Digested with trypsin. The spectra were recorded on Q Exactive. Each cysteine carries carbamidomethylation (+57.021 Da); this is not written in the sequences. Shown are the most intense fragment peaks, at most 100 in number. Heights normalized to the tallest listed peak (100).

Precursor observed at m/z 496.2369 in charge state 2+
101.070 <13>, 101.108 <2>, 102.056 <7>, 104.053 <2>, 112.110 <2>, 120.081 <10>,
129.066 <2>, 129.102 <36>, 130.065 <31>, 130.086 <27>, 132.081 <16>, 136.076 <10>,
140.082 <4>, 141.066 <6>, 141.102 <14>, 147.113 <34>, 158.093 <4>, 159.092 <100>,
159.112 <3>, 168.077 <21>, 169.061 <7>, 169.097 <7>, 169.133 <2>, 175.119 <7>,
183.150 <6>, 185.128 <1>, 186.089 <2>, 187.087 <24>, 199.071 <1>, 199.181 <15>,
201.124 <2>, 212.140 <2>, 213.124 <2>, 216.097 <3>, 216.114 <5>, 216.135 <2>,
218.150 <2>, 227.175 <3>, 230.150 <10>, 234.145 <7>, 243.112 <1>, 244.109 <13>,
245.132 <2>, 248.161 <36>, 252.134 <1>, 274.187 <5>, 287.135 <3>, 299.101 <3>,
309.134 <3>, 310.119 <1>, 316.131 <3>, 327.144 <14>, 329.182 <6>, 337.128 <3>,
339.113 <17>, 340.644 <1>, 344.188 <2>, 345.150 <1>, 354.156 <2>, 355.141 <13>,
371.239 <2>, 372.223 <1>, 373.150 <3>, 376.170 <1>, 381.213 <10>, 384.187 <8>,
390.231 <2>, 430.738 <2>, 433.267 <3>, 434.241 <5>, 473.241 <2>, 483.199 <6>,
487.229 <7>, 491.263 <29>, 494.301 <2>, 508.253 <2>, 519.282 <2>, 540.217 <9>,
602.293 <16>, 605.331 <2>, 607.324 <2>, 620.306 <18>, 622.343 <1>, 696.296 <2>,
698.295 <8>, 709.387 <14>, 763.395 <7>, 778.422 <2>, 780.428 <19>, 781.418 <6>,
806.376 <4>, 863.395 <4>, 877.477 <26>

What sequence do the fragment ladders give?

Converting the precursor at m/z 496.2369 (2+) to neutral mass gives 990.459 Da.

y series, C-terminal end first, starting from the mass of water plus a proton (19.018):
y1 147.113: +128.095 = K
y2 248.161: +101.048 = T
y3 434.241: +186.080 = W
y4 491.263: +57.022 = G
y5 620.306: +129.043 = E
Remaining mass between the last y ion and MH+: 371.16 = a gap (residues unknown)

These singly charged ions give only part of the sequence: {371.16}EGWTK.

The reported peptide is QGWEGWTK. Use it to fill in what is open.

QGW accounts for the 371.16 gap (calc. 371.159).
Calculated mass 990.456 Da; observed 990.459 Da.

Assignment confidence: 0.99
Matched peaks:
m/z 101.070: a1
m/z 101.108: imm(K)
m/z 102.056: imm(E)
m/z 129.102: y1-H2O
m/z 130.086: y1-NH3
m/z 147.113: y1
m/z 158.093: a2
m/z 159.092: imm(W)
m/z 168.077: b2-H2O
m/z 169.061: b2-NH3
m/z 186.089: b2
m/z 216.114: int(GW-CO)
m/z 230.150: y2-H2O
m/z 244.109: int(GW)
m/z 248.161: y2
m/z 316.131: int(WE)
m/z 354.156: b3-H2O
m/z 355.141: b3-NH3
m/z 373.150: int(GWE)
m/z 434.241: y3
m/z 483.199: b4-H2O
m/z 487.229: parent-H2O²⁺
m/z 491.263: y4
m/z 540.217: b5-H2O
m/z 602.293: y5-H2O
m/z 620.306: y5